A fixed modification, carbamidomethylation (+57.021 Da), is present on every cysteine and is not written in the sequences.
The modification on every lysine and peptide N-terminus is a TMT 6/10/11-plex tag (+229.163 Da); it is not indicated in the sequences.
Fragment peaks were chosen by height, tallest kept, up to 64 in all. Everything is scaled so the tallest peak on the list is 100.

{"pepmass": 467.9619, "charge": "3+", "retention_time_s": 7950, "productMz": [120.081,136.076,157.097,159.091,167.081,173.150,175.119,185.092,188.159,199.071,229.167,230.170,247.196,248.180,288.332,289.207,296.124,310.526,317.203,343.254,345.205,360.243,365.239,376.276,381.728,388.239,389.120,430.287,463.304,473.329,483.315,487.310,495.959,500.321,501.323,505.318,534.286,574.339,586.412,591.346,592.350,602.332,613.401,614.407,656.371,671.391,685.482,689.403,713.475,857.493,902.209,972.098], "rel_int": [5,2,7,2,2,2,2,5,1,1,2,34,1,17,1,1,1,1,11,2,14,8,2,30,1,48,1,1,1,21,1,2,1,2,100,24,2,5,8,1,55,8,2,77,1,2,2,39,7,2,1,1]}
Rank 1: SAILVPSEK - near certain
Molecular formula: C58[13C]8H114N12[15N]2O18
Calculated monoisotopic mass: 1400.8645 Da
Bonds covered: 8 of 8
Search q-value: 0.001
Protein match: Microtubule-associated protein 2 (MAP2, P11137)
Location: 1634-1642
Taxon: Homo sapiens
Neutral mass: 1400.864 Da
Residues whose order the peaks leave open: none
Annotated peaks: 157.097 internal PS-CO | 167.081 internal PS-H2O | 185.092 internal PS | 230.170 tag ion | 289.207 a1 | 317.203 b1 | 345.205 y4(2+) | 360.243 a2 | 376.276 y1 | 388.239 b2 | 473.329 a3 | 483.315 b3-H2O | 487.310 y2-H2O | 501.323 b3 | 505.318 y2 | 574.339 y3-H2O | 586.412 a4 | 592.350 y3 | 614.407 b4 | 671.391 y4-H2O | 685.482 a5 | 689.403 y4 | 713.475 b5

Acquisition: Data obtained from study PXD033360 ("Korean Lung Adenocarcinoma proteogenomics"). The sample material stems from Homo sapiens. The sample: material: lung tissue; clinical group: never-smoker lung adenocarcinoma without EGFR or ALK alteration; extract: tryptic peptides, high-pH reversed-phase fraction, global proteome; fraction: 10. The protease used was trypsin. These are HCD spectra acquired on Q Exactive.